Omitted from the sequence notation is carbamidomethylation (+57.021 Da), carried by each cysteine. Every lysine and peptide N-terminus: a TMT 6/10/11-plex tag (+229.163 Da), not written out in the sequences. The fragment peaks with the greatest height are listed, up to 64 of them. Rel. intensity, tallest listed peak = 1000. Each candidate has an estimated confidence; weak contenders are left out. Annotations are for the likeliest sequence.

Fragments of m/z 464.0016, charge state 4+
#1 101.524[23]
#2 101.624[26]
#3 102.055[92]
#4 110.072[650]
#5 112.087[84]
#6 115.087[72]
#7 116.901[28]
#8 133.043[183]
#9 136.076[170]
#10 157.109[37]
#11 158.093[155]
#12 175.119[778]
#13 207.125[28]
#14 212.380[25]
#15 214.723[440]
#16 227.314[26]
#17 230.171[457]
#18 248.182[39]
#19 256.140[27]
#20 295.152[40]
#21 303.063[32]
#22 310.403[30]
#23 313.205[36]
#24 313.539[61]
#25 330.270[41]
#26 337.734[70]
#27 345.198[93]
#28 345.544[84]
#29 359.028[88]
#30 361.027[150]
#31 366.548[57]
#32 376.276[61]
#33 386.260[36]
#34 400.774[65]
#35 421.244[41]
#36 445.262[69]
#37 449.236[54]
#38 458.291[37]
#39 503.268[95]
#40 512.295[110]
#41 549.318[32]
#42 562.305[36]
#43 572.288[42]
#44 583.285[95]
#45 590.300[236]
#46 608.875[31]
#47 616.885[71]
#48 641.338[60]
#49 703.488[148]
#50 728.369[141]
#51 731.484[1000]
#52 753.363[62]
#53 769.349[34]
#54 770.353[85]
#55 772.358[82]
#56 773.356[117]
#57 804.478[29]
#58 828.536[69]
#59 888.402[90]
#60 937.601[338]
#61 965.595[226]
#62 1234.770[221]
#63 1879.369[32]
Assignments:
* 175.12 = y1 +R
* 512.30 = y4 +SIH
* 641.34 = y5 +E
* 728.37 = y6 +S
* 888.40 = y7 +C
* 337.73 = b2^2 +KS
* 731.48 = b3 +G
* 828.54 = b4 +P
* 965.60 = b5 +H
* 157.11 = y1-H2O
* 158.09 = y1-NH3
* 295.15 = y2-NH3
* 703.49 = a3
* 937.60 = a5
* 102.06 = imm E
* 110.07 = imm H
* 112.09 = imm R-NH3
* 133.04 = imm C(cam)
* 230.17 = tag ion
Best candidate: KSGPHCSESIHR
How sure: very high
Mods: only the fixed ones | Elemental formula: C72[13C]8H131N23[15N]2O23S | Mass error: -0.4 ppm | Backbone bonds with an ion: 8 of 11 | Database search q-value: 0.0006 | Order not shown by the fragments: K1-S2, S9-H11

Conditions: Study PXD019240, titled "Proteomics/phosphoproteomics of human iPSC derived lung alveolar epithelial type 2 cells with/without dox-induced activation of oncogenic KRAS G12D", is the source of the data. The sample comes from Homo sapiens. Experimental condition: strain: iPSC line with NKX2-1 GFP and SFTPC tdTomato reporters; material: iPSC-derived alveolar epithelial type 2 cells; genotype: doxycycline-inducible KRAS G12D in AAVS1; extract: whole proteome; tmt mix: doxycycline vs vehicle. For digestion, trypsin was used. MS instrument: Q Exactive HF-X. Charge deconvolution was applied to those fragments whose charge was readable.